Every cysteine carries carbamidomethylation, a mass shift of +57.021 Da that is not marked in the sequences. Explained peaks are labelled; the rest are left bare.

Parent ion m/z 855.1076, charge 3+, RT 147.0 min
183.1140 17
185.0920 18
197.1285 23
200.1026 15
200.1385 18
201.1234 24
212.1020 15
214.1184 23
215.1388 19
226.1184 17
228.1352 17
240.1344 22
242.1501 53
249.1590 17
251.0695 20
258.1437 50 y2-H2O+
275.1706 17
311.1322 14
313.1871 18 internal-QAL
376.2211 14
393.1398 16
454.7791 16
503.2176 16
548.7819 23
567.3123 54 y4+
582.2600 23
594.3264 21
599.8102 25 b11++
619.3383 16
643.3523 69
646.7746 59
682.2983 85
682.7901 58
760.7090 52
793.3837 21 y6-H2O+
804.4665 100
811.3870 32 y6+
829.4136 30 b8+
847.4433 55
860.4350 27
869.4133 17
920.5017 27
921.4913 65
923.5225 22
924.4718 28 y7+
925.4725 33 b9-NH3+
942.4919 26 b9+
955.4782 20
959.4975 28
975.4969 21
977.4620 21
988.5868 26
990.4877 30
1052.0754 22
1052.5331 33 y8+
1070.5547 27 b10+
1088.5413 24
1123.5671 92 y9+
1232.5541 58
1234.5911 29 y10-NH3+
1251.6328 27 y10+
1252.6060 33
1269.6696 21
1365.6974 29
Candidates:
- IGEDSKQALQQLQAQLEDYKEK picked at isotope +1 - likely
- IGEDSKQALQQLQ[+0.9840]AQLEDYKEK - unlikely
Protein match: Cingulin (CGN, Q9P2M7)

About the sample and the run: Origin (species): Homo sapiens. Conditions of this sample: material: colon mucosa biopsy; clinical group: rheumatoid arthritis, gastrointestinal healthy; method: label-free LC-MS/MS, Q Exactive Plus, positive DDA. Protein digestion was performed with trypsin. Fragmentation | HCD.